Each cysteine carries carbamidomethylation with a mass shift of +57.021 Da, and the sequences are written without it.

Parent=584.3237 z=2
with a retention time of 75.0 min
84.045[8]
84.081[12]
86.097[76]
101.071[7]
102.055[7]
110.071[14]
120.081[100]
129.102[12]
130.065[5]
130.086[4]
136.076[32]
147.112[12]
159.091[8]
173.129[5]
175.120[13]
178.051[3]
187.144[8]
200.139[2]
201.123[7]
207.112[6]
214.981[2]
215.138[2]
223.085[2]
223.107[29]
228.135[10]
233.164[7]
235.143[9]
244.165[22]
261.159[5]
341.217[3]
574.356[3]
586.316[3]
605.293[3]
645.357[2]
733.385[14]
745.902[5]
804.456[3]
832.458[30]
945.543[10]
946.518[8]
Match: KVEGTAFVIFG 65%
Measured neutral mass: 1166.633 Da
Matched peaks:
- Imm-E-H2O, 84.045
- Imm-K-NH3, 84.081
- Imm-L/I, 86.097
- Imm-E, 102.055
- Imm-F, 120.081
- y_2, 223.107
- internal IF-CO, 233.164
- internal IF, 261.159
- b_6, 586.316
- b_7, 733.385
- a_8, 804.456
- b_8, 832.458
- b_9, 945.543

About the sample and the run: Organism of origin: Homo sapiens. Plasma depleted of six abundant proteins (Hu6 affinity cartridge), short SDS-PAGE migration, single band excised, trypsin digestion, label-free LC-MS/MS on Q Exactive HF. Sample details: material: depleted plasma; treatment: adalimumab; clinical group: axial spondyloarthritis, non-responder. Proteins were cut into peptides with trypsin. The instrument used was Q Exactive HF.